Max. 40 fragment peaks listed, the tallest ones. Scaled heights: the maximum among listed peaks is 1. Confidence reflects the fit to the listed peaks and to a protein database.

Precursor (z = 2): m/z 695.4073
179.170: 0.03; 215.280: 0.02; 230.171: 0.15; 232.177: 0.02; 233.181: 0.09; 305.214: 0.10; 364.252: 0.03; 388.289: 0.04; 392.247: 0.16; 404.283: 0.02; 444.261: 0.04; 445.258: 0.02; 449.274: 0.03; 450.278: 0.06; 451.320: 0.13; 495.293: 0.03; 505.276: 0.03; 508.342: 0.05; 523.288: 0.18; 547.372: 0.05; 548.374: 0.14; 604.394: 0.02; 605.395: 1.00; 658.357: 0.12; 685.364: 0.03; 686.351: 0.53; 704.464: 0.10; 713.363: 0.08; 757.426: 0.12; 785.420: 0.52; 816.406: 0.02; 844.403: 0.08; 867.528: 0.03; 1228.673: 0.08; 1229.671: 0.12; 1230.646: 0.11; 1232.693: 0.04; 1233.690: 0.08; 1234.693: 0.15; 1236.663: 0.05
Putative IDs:
1. [TMTpro]-SMYVPGK[TMTpro] [99%]
Formula: C51[13C]14H106N10[15N]4O16S
Monoisotopic mass: 1388.7983 Da
Error: +1.3 ppm
Intensity explained: 67%
Bonds covered: 6 of 6
Protein match: Prefoldin subunit 5 (PFDN5, Q99471)
Observed mass: 1388.800 Da
Termini: one end was not made by the enzyme
Peak annotations:
179.170: 0.03 = ?; 215.280: 0.02 = ?; 230.171: 0.15 = ?; 232.177: 0.02 = ?; 233.181: 0.09 = ?; 305.214: 0.10 = tag ion; 364.252: 0.03 = a1; 388.289: 0.04 = ?; 392.247: 0.16 = b1; 404.283: 0.02 = ?; 444.261: 0.04 = ?; 445.258: 0.02 = ?; 449.274: 0.03 = ?; 450.278: 0.06 = ?; 451.320: 0.13 = y1; 495.293: 0.03 = a2; 505.276: 0.03 = b2-H2O; 508.342: 0.05 = y2; 523.288: 0.18 = b2; 547.372: 0.05 = ?; 548.374: 0.14 = ?; 604.394: 0.02 = ?; 605.395: 1.00 = y3; 658.357: 0.12 = a3; 685.364: 0.03 = ?; 686.351: 0.53 = b3; 704.464: 0.10 = y4; 713.363: 0.08 = ?; 757.426: 0.12 = a4; 785.420: 0.52 = b4; 816.406: 0.02 = ?; 844.403: 0.08 = ?; 867.528: 0.03 = y5; 1228.673: 0.08 = ?; 1229.671: 0.12 = ?; 1230.646: 0.11 = ?; 1232.693: 0.04 = ?; 1233.690: 0.08 = ?; 1234.693: 0.15 = ?; 1236.663: 0.05 = ?

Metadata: The material is from Homo sapiens. Recorded for this sample: material: cells; health: childhood B cell precursor acute lymphoblastic leukemia; extract: soluble protein after heat treatment; fraction: 57. Peptides were produced with trypsin as the protease. These are HCD spectra acquired on Q Exactive HF.